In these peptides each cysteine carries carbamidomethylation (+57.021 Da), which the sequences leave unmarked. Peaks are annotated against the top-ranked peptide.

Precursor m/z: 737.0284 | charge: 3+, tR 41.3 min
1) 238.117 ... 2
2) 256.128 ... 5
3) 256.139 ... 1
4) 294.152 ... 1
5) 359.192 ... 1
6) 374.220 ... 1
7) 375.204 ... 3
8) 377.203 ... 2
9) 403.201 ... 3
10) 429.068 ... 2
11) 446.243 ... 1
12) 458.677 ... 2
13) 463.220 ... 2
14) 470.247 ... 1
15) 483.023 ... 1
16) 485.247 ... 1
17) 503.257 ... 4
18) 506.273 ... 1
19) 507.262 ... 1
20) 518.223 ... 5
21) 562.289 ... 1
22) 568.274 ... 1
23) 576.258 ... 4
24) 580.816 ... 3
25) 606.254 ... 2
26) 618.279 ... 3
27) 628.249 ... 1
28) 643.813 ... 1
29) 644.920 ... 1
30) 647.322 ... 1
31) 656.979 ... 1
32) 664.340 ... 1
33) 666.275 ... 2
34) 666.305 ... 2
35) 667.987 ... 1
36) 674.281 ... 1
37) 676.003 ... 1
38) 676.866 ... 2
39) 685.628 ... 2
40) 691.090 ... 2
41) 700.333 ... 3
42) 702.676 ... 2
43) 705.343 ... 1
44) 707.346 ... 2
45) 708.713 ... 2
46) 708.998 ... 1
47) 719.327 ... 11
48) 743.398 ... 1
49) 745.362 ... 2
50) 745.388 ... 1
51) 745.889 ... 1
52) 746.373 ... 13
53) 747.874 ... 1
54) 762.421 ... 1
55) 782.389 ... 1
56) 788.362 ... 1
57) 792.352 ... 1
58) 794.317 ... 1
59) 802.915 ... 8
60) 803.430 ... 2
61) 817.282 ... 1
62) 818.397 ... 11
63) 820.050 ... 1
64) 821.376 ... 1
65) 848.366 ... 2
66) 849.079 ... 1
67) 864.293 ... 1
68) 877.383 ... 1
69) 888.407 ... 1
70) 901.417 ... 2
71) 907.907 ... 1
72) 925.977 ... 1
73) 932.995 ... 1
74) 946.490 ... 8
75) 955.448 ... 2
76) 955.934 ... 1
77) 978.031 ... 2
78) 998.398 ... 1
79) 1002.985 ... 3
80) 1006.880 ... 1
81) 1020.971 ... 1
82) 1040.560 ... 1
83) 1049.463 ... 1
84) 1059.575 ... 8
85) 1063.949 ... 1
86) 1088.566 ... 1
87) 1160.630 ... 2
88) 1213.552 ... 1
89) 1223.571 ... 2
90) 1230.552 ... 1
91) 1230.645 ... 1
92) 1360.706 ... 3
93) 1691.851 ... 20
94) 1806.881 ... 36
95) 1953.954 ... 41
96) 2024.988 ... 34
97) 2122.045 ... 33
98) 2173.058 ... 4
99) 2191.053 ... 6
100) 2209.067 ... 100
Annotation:
mz,ion
238.117,b3-H2O+
256.128,b3+
374.220,y3+
375.204,a4+
403.201,b4+
463.220,int. FDSI
485.247,y4-H2O+
503.257,y4+
518.223,b5+
580.816,y10++
618.279,y5+
700.333,b7-H2O+
719.327,y6+
745.889,b14++
746.373,y13++
802.915,y14++
818.397,y7+
946.490,y8+
1049.463,b10+
1059.575,y9+
1160.630,y10+
1360.706,y12+
1691.851,y15+
1806.881,y16+
1953.954,y17+
2024.988,y18+
2122.045,y19+
2209.067,precursor+
Suggested sequence: SPAFDSIMAETLKVTDEAQR
Probability correct: 99%
Calculated mass: 2208.0732 Da; Matched intensity: 77%; Protein match: Periplasmic oligopeptide-binding protein OppA (oppA, P23843); Position in protein: 469-488; Taxon: Escherichia coli; Order not fixed by the main ion series: A9-E10, A18-R20

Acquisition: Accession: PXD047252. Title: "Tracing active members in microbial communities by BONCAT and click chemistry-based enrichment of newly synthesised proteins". The study covers Saccharomyces cerevisiae and Escherichia coli str. K-12 substr. W3110. Sample details: extract: newly synthesised protein eluate (amino acid-blocked streptavidin beads). The sample was digested using trypsin. The measurements were made on Bruker Daltonics timsTOF series.